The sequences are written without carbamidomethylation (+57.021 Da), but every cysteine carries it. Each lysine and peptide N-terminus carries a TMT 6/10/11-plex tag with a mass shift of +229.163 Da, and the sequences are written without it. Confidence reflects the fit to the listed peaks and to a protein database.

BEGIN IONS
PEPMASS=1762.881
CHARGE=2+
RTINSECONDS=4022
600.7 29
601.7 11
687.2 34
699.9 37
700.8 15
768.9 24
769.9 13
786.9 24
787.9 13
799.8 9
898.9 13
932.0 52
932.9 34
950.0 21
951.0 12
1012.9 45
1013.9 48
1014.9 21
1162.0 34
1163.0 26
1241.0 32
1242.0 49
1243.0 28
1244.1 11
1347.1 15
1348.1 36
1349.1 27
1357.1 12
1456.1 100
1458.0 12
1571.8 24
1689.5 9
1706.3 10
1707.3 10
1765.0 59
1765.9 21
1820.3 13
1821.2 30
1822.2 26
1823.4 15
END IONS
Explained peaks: {"y6": 799.8, "y7 +V": 898.9, "y8 +N[Deamidated]": 1013.9, "y10 +LD": 1242.0, "y11 +D": 1357.1, "y12 +V": 1456.1, "y15 +SYD": 1821.2, "b4": 600.7, "b5 +V": 699.9, "b6 +S": 786.9, "b7 +Y": 950.0, "b11": 1347.1, "b6-H2O": 768.9, "b7-H2O": 932.0, "b4 isotope": 601.7, "b5 isotope": 700.8, "b6-H2O isotope": 769.9, "b6 isotope": 787.9, "b7-H2O isotope": 932.9, "b7 isotope": 951.0, "y8 isotope": 1014.9, "y10 isotope": 1243.0, "y15 isotope": 1822.2}
Peptide: LSAVVSYPNADSATVSYDVDLDN[Deamidated]VLPEWVR
Certainty: 0.35
Close rivals: LSAVVSYPN[Deamidated]ADSATVSYDVDLDNVLPEWVR (confidence 0.35)
Localization is not certain.
Observed mass: 3523.747 Da

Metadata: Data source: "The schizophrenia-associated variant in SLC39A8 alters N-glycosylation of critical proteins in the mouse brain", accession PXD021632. Sample details: organism: Mus musculus; material: cerebral cortex; time: adult; extract: N-glycopeptides (HILIC and multi-lectin enrichment, PNGase F deglycosylated); fraction: 8. Proteins were cut into peptides with trypsin. Fragment spectra were generated by CID and measured on Orbitrap Fusion Lumos. Expect fragment mass errors of up to 0.5 m/z.